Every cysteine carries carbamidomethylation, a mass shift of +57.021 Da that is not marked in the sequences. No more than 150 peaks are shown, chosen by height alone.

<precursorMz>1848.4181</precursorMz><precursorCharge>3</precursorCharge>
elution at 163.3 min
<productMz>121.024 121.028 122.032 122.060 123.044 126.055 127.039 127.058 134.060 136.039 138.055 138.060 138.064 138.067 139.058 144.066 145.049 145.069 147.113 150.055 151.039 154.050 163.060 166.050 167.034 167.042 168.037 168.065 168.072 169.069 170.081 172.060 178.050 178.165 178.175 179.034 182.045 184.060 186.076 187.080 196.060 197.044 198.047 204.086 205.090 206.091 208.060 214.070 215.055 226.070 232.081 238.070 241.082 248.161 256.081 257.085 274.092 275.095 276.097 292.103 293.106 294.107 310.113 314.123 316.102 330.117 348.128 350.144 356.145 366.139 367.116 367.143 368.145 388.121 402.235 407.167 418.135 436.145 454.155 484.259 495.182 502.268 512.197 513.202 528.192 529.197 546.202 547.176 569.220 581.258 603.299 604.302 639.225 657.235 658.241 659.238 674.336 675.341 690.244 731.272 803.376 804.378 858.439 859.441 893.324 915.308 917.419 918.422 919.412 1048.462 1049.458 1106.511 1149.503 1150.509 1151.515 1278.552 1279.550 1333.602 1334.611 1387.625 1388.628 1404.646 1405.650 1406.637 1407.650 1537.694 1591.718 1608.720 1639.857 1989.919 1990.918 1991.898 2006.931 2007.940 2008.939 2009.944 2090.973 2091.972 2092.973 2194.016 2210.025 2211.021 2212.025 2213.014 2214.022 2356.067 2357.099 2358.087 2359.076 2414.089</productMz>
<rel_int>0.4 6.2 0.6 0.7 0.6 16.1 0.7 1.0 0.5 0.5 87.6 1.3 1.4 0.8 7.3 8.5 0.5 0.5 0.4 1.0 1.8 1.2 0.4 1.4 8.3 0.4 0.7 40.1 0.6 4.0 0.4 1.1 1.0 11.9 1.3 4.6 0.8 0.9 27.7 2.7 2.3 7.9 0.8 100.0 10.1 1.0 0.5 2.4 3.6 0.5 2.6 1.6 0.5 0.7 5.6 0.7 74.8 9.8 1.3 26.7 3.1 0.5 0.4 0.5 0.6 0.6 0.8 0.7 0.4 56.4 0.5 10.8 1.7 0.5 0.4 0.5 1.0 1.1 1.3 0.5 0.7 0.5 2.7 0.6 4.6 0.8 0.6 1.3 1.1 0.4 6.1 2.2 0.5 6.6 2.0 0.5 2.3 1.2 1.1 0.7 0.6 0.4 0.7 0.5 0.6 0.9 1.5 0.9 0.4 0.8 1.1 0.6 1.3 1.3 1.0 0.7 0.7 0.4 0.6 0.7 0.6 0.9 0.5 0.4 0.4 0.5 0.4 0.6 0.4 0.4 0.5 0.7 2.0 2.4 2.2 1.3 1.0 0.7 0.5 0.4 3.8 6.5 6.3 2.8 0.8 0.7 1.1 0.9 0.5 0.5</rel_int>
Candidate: AVISMLNETMNEAPEETK with an N-glycan of about 3535 Da, composition not settled, taking the precursor as the M+1 isotope peak (high)
Neutral mass: 5542.232 Da
Peaks accounted for:
y5	603.299
y6	674.336
y8	917.419
y10	1149.503
HexNAc fragment	138.055
HexNAc fragment	144.066
HexNAc-2H2O	168.065
HexNAc-H2O	186.076
HexNAc	204.086
NeuAc-H2O	274.092
NeuAc	292.103
HexHexNAc	366.139
HexHexNAcFuc	512.197
Hex2HexNAc	528.192
HexHexNAcNeuAc	657.235
Y0	2006.931
Y1	2210.025
int. PEE	356.145
HexNAc fragment isotope	145.069
HexNAc-2H2O isotope	169.069
HexNAc-H2O isotope	187.080
HexNAc isotope	205.090
HexNAc 2nd isotope	206.091
NeuAc-H2O isotope	275.095
NeuAc-H2O 2nd isotope	276.097
NeuAc isotope	293.106
NeuAc 2nd isotope	294.107
HexHexNAc isotope	367.143
HexHexNAc 2nd isotope	368.145
HexHexNAcFuc isotope	513.202
Hex2HexNAc isotope	529.197
y5 isotope	604.302
HexHexNAcNeuAc isotope	658.241
HexHexNAcNeuAc 2nd isotope	659.238
y6 isotope	675.341
y8 isotope	918.422
y10 isotope	1150.509
y10 2nd isotope	1151.515
Y0 isotope	2007.940
Y0 2nd isotope	2008.939
Y0 3rd isotope	2009.944
Y1 isotope	2211.021
Y1 2nd isotope	2212.025
Y1 3rd isotope	2213.014

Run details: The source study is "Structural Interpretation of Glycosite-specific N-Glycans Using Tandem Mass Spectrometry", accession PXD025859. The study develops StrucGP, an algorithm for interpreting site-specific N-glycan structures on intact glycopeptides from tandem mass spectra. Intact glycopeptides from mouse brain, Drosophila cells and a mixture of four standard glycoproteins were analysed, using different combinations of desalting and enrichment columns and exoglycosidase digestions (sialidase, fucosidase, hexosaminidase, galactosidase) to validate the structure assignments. Proteins were subjected to digestion with trypsin. MS/MS on Orbitrap Fusion Lumos, fragmentation by HCD.